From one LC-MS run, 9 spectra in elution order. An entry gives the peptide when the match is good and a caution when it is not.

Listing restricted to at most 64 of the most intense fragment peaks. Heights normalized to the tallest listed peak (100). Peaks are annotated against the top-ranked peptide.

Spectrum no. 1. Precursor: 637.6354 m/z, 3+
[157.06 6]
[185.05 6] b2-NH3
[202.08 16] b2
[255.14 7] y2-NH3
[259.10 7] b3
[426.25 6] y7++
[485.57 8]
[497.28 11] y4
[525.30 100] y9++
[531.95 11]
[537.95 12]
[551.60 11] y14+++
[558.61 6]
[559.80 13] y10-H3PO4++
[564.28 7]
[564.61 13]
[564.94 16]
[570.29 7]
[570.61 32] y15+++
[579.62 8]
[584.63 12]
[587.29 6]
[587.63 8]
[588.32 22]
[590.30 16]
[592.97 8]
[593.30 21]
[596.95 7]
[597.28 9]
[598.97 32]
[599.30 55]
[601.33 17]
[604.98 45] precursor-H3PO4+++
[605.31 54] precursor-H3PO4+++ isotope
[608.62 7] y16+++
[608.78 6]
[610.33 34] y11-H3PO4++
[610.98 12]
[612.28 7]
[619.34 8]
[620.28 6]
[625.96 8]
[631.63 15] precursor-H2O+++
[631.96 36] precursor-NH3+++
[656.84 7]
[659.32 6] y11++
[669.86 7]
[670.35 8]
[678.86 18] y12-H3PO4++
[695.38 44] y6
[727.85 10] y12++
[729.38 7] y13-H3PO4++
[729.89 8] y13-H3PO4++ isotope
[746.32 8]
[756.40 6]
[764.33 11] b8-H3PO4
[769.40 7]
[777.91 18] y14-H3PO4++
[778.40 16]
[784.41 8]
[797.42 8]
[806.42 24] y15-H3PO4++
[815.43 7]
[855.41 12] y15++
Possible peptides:
#1 SNGPTHTS(+79.97)PTRPTPQPR	confident, 98%
PTMs: phosphorylation on S8; Elemental formula: C76H124N27O29P; Calculated monoisotopic mass: 1909.8796 Da; Precursor mass error: +2.5 ppm; Matched intensity: 56%; Observed mass: 1909.884 Da

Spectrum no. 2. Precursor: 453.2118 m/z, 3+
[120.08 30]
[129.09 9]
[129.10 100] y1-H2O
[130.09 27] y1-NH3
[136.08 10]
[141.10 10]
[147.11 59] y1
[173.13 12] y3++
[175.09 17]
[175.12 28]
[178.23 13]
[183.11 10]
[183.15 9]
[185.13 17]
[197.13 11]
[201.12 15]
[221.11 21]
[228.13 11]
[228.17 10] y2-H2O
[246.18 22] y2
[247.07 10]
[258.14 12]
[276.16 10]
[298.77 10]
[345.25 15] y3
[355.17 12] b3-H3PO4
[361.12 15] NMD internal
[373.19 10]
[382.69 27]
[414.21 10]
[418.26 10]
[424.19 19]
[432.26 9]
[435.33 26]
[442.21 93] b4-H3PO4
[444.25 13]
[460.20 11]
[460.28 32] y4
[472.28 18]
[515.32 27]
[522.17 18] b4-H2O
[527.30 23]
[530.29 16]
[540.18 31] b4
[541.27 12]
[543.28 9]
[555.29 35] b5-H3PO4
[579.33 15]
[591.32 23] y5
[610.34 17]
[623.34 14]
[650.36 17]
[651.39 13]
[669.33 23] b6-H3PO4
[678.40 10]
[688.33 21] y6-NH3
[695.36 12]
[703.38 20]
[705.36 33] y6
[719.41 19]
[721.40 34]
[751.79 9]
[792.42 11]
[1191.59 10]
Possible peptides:
#1 S(+79.97)RESLNMDVVK	fairly confident, 90%
#2 SRES(+79.97)LNMDVVK	doubtful, 5%
Positional isomers that this scan does not fully resolve.
PTMs: phosphorylation on S1; Elemental formula: C52H93N16O22PS; Calculated monoisotopic mass: 1356.6109 Da; Precursor mass error: +2.0 ppm; Matched intensity: 46%; Observed mass: 1356.614 Da

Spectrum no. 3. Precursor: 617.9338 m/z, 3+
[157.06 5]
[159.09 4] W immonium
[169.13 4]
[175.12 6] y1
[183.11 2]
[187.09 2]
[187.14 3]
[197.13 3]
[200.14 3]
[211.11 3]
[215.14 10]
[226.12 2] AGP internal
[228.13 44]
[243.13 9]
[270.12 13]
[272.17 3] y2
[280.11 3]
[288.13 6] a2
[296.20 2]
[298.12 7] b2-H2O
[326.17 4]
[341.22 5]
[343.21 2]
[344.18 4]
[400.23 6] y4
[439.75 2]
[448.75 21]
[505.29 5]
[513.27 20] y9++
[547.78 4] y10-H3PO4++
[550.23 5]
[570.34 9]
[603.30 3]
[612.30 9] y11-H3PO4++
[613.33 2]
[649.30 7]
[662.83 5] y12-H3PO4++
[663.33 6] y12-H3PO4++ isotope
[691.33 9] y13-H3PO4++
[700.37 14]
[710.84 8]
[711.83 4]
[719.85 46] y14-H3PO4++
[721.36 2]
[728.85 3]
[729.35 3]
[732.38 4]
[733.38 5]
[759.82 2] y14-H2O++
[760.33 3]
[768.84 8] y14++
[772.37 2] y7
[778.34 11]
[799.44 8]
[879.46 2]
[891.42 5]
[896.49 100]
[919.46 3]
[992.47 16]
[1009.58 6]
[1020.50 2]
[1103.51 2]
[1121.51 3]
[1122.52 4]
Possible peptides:
#1 EWGGTES(+79.97)PRGWEAGPR	confident, 99%
PTMs: phosphorylation on S7; Elemental formula: C77H111N24O28P; Calculated monoisotopic mass: 1850.7737 Da; Precursor mass error: +3.2 ppm; Matched intensity: 28%; Observed mass: 1850.780 Da
Further peaks fit a co-eluting peptide: LNIPVSQVNPR, 2+, precursor 618.86. Ions: b2 228.13, b3 341.22, y6 700.37, y7 799.44, y8 896.49, y9 1009.58

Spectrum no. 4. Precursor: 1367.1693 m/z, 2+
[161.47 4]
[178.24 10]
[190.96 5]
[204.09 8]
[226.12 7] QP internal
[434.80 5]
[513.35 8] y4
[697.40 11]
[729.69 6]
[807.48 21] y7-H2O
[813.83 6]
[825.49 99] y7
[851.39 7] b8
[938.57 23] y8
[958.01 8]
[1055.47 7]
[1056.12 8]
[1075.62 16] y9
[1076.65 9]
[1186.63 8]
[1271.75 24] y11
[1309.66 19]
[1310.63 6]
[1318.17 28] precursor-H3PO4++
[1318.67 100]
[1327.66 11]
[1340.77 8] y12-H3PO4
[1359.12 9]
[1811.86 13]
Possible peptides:
#1 SVYGVTDETQSQS(+79.97)PVHIPSQPIRK	leaning, 75%
#2 SVYGVTDETQS(+79.97)QSPVHIPSQPIRK	doubtful, 5%
#3 anything else	doubtful, 20%
Positional isomers that this scan does not fully resolve.
Observed mass: 2732.324 Da

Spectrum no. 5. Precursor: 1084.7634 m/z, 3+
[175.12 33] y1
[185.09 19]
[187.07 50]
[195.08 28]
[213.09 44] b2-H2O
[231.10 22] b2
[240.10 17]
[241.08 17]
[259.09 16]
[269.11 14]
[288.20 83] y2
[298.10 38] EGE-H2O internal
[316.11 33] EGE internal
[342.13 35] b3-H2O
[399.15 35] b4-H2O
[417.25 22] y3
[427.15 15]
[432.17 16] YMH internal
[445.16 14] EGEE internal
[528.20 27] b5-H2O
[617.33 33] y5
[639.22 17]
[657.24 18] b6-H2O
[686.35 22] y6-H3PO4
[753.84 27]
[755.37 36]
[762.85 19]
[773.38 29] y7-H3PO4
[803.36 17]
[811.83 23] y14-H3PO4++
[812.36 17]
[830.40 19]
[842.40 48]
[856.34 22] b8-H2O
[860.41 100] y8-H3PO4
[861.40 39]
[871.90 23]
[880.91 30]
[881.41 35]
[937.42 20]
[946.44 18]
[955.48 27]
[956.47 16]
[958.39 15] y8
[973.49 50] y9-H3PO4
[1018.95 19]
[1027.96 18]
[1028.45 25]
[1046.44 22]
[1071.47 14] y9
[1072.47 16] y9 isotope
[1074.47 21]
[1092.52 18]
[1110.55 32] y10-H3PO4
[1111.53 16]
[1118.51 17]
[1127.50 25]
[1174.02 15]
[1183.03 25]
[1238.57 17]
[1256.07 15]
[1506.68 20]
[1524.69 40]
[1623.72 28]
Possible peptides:
#1 ETEGEEQAQYMHVGS(+79.97)C(+57.02)QHLSSS(+79.97)AEELR	leaning, 80%
#2 ETEGEEQAQYMHVGS(+79.97)C(+57.02)QHLSS(+79.97)SAEELR	doubtful, 5%
#3 anything else	doubtful, 15%
Positional isomers that this scan does not fully resolve.
Observed mass: 3251.268 Da

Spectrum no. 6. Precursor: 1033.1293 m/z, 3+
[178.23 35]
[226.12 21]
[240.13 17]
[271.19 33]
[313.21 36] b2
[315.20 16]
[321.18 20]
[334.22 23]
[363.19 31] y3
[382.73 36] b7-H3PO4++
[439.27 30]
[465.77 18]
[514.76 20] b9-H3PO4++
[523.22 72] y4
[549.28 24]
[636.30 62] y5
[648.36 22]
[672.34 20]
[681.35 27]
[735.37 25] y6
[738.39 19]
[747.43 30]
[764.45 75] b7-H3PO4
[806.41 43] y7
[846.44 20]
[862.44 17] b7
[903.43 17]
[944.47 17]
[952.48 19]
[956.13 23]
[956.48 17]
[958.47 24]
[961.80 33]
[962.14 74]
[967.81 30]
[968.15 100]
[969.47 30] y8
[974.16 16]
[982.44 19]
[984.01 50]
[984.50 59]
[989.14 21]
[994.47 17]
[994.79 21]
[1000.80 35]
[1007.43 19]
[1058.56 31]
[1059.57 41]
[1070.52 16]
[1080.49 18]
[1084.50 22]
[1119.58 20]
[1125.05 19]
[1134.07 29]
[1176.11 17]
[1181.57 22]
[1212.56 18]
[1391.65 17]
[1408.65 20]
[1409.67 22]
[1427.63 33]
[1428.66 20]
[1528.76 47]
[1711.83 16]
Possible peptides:
#1 RRPVSVS(+79.97)PS(+79.97)SSQEISENQYAVIC(+57.02)SEK	tentative, 45%
#2 RRPVSVS(+79.97)PSSS(+79.97)QEISENQYAVIC(+57.02)SEK	doubtful, 10%
#3 RRPVS(+79.97)VSPS(+79.97)SSQEISENQYAVIC(+57.02)SEK	doubtful, 10%
#4 RRPVSVS(+79.97)PSS(+79.97)SQEISENQYAVIC(+57.02)SEK	doubtful, 10%
#5 anything else	doubtful, 25%
Positional isomers that this scan does not fully resolve.
Observed mass: 3096.366 Da

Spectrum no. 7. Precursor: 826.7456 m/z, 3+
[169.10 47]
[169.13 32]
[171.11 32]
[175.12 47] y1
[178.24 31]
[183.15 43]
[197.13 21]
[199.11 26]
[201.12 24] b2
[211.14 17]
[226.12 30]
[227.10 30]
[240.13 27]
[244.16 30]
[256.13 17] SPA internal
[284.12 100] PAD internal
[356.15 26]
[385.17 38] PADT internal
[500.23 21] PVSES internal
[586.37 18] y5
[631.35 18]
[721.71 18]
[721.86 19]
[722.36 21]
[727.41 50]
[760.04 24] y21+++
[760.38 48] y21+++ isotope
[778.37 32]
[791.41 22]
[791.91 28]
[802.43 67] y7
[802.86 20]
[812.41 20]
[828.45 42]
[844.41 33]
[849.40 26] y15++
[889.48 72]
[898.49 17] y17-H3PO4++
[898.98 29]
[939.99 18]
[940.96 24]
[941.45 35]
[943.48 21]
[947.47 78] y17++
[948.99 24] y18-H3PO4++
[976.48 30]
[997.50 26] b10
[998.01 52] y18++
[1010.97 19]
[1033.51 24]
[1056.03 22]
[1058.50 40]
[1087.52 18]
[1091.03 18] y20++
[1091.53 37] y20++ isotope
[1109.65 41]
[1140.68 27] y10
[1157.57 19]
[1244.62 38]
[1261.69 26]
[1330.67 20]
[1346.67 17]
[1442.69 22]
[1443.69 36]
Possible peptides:
#1 ISPADTPVSESSS(+79.97)PLKSEVLAQR	tentative, 55%
#2 ISPADTPVSESS(+79.97)SPLKSEVLAQR	doubtful, 15%
#3 ISPADTPVSES(+79.97)SSPLKSEVLAQR	doubtful, 10%
#4 ISPADTPVS(+79.97)ESSSPLKSEVLAQR	doubtful, 5%
Positional isomers that this scan does not fully resolve.
Observed mass: 2477.215 Da

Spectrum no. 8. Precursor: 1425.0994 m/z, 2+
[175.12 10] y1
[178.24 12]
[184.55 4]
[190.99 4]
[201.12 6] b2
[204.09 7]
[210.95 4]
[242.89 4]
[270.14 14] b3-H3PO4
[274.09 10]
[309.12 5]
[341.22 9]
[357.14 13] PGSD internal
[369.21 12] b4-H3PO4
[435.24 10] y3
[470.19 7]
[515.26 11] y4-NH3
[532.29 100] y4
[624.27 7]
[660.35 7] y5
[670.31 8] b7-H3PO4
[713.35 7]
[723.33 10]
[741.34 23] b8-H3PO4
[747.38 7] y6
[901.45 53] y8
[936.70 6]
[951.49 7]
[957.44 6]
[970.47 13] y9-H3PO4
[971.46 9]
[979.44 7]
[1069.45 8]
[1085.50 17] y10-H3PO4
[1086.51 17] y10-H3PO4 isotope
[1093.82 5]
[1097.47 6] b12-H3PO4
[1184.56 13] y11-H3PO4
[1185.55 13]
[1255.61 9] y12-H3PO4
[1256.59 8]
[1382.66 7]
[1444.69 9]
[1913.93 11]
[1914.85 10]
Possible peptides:
#1 TVS(+79.97)VEGDAPGSDLSTAVDS(+79.97)PGSQPPYR	tentative, 40%
#2 TVSVEGDAPGS(+79.97)DLSTAVDS(+79.97)PGSQPPYR	doubtful, 30%
#3 TVSVEGDAPGSDLS(+79.97)TAVDS(+79.97)PGSQPPYR	doubtful, 20%
#4 TVSVEGDAPGSDLST(+79.97)AVDS(+79.97)PGSQPPYR	doubtful, 5%
Positional isomers that this scan does not fully resolve.
Observed mass: 2848.184 Da

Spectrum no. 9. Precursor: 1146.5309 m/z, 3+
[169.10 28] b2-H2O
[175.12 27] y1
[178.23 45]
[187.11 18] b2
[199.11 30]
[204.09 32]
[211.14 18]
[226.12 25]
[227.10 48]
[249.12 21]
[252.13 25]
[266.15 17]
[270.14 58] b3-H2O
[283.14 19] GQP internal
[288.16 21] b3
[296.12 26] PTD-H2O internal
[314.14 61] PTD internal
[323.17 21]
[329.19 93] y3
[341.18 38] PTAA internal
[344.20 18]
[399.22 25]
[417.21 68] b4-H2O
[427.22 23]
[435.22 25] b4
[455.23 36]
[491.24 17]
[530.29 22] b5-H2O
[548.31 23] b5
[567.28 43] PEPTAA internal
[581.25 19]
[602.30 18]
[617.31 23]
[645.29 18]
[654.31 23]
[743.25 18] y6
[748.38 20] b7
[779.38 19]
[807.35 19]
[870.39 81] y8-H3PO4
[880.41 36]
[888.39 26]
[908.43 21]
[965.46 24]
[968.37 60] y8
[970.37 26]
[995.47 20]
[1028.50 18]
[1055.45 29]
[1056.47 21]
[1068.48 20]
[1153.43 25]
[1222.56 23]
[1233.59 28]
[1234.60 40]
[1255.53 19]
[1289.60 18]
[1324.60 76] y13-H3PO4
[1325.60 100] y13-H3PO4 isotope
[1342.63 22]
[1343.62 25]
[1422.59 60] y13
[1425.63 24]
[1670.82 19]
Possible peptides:
#1 SVTFIEAQPEPTAAPTDIFPATGQPQSC(+57.02)S(+79.97)PGR	leaning, 75%
#2 SVTFIEAQPEPTAAPTDIFPATGQPQS(+79.97)C(+57.02)SPGR	doubtful, 15%
Positional isomers that this scan does not fully resolve.
Observed mass: 3436.571 Da

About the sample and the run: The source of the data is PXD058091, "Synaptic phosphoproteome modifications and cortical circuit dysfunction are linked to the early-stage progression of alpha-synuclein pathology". Material from Mus musculus was analysed. Recorded for this sample: strain: C57; material: sensorimotor cortex homogenate; treatment: alpha-synuclein preformed fibrils; time: 3 months post-injection; extract: phosphopeptide enrichment (PolyMAC). The digestion used trypsin. Data were collected with HCD fragmentation on Orbitrap Fusion Lumos.